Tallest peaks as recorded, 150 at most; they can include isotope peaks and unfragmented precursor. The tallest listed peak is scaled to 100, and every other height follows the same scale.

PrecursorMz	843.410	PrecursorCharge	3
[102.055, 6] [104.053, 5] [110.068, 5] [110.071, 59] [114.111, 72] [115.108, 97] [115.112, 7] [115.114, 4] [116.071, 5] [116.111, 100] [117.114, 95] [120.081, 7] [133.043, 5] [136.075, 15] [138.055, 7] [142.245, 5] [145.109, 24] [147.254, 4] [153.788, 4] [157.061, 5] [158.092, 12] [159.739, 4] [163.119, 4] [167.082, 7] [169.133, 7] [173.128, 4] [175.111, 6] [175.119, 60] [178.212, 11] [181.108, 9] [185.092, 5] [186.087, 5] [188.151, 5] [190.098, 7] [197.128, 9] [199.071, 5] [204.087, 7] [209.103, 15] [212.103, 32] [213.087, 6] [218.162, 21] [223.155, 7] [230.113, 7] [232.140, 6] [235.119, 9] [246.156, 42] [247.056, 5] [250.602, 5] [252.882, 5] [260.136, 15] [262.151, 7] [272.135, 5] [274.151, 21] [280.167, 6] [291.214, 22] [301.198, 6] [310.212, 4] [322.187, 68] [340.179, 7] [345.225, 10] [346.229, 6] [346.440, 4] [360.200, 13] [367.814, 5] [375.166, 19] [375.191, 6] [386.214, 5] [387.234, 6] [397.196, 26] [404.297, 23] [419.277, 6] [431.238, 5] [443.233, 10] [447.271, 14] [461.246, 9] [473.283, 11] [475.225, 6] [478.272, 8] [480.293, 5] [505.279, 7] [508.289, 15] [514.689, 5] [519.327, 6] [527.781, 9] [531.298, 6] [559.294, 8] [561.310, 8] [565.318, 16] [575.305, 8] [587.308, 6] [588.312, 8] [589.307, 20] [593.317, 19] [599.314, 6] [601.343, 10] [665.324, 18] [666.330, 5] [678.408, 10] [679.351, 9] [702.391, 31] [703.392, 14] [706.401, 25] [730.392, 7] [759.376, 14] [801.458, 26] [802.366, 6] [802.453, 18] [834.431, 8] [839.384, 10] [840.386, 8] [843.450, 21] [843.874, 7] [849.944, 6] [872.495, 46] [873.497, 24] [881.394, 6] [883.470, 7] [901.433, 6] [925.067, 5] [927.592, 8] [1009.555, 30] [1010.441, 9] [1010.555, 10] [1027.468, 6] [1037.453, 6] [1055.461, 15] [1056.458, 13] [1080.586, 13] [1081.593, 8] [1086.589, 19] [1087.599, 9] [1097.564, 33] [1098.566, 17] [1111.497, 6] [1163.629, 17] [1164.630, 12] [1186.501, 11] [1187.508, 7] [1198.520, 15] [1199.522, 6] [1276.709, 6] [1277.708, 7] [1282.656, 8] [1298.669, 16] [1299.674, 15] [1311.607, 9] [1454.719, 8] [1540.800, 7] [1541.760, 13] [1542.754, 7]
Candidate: [iTRAQ4plex]-DHPVIHPNYLSTETDVEDFR
P(correct): 99%
PTMs: an iTRAQ 4-plex tag on the N-terminus | Intensity explained: 42% | Bond coverage: 13 of 19 | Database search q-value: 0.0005 | Protein match: Choline dehydrogenase, mitochondrial (Chdh, Q8BJ64) | Location: 446-465 | Organism: Mus musculus | Neutral mass: 2527.208 Da | Residues whose order the peaks leave open: P3-V4, H6-N8, T14-D15, V16-D18
Explained peaks:
mz,ion
175.119,y1
322.187,y2
665.324,y5
881.394,y7
1010.441,y8
1111.497,y9
1198.520,y10
1311.607,y11
260.136,b1
397.196,b2
593.317,b4
706.401,b5
527.781,b8^2
158.092,y1-NH3
190.098,b2-H2O^2
575.305,b4-H2O
232.140,a1
565.318,a4
678.408,a5
310.212,internal PVI
375.166,internal PNY
447.271,internal HPVI
102.055,immonium E
110.071,immonium H
120.081,immonium F
136.075,immonium Y
145.109,cleaved tag
114.111,reporter ion
115.108,reporter ion
115.112,reporter ion
115.114,reporter ion
116.111,reporter ion
117.114,reporter ion
666.330,y5 M+1
1199.522,y10 M+1

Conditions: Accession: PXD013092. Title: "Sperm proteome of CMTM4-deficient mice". The sample analysed here came from Mus musculus. Sample details: material: sperm; itraq mix: Cmtm4 knockout and wild type. Proteins were subjected to digestion with trypsin. The instrument was Q Exactive.